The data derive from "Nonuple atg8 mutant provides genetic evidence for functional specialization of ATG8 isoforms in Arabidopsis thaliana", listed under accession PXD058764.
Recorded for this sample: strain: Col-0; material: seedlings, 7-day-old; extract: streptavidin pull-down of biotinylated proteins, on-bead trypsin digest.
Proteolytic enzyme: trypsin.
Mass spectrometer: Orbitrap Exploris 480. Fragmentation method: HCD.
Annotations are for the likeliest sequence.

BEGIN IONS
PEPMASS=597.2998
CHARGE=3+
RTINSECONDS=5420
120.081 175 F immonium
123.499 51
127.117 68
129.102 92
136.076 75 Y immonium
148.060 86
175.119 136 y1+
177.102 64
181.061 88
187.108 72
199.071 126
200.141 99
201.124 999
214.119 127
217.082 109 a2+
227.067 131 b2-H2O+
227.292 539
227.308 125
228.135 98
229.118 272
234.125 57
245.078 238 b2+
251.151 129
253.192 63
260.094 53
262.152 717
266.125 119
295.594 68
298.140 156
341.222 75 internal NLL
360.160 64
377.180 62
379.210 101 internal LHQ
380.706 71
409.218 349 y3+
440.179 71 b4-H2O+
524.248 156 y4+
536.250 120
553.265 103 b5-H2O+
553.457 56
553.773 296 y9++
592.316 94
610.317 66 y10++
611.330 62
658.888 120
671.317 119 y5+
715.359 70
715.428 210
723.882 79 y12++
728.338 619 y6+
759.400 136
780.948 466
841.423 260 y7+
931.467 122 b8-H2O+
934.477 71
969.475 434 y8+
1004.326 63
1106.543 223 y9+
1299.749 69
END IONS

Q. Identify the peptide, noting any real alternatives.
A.
#1 EDVNLLHQIGFDAYR: 0.99